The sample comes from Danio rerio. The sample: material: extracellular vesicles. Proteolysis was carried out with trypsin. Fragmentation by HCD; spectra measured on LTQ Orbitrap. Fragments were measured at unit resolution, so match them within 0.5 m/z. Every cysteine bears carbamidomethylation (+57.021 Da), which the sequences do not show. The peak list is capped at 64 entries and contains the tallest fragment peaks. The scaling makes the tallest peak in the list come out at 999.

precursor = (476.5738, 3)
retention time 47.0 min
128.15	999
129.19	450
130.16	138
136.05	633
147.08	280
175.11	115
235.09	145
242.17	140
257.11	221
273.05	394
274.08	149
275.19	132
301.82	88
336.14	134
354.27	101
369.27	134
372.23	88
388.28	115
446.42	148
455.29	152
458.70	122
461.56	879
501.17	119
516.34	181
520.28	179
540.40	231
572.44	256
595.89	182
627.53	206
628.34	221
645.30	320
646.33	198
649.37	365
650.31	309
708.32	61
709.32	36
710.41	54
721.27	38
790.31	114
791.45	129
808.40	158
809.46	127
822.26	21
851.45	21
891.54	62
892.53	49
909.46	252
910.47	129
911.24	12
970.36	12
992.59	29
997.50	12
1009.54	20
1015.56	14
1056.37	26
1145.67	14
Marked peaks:
y1 +R: 175.11
y5: 649.37
y7(2+) +HE: 458.70
b2 +QQ: 257.11
b8(2+): 520.28
b10(2+) +TI: 627.53
y3-17: 372.23
y4-17: 501.17
Possible peptides: {"QQQKHEMETIR": 0.98}
Calculated mass: 1426.6987 Da
Explained intensity: 14%
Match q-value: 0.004
Protein match: Uncharacterized protein si:ch211-250g4.3 (si:ch211-250g4.3, A0A8N7T6X5)
Residues: 13901-13911
Species: Danio rerio
Observed mass: 1426.700 Da
Cleavage: one end was not made by the enzyme
Residues the ladder does not order: Q3-K4, H5-E6, M7-E8, T9-I10